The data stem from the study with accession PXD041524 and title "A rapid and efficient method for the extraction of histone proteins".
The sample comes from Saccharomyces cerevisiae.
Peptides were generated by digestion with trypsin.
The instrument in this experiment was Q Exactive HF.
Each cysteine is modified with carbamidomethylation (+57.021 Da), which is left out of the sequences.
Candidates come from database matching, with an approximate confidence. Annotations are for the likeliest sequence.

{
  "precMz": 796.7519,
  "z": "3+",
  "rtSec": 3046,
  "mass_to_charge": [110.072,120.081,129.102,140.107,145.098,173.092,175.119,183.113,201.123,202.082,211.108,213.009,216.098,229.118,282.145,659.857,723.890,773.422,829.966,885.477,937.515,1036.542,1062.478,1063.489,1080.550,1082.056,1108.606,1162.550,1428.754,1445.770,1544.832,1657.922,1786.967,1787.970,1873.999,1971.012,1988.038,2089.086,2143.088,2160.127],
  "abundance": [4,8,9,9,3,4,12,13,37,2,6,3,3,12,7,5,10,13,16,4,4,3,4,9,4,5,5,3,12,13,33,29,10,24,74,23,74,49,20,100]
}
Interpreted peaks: nothing assigned
Leading candidate: unidentified